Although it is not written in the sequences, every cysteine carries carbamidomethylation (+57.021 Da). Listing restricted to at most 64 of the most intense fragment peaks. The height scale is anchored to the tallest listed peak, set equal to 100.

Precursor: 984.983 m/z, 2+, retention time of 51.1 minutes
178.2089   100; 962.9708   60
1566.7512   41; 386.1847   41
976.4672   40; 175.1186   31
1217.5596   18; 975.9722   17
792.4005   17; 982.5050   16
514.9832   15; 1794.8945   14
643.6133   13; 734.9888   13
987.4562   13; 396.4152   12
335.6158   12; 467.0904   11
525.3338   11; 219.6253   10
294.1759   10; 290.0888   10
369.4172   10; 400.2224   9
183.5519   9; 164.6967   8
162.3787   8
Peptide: TFHPLRTEAYNTFSER (prob. 90%)
Theoretical neutral mass: 1967.9490 Da
Intensity explained: 41%
Bonds covered: 4 of 15
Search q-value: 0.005
Order not fixed by the main ion series: T1-H3, P4-R6, T7-E8, A9-E15
Interpreted peaks:
175.1186 y1+
386.1847 b3+
792.4005 y13++
975.9722 precursor-H2O++
976.4672 precursor-NH3++
982.5050 b8+
987.4562 y8+
1217.5596 y10+
1566.7512 y13-NH3+

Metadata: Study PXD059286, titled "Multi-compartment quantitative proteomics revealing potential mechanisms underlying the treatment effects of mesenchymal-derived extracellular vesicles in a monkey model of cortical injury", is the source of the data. The sample was prepared from Macaca mulatta. Protein digestion was performed with trypsin. Fragmentation was carried out by HCD, with Orbitrap Fusion Lumos as the instrument.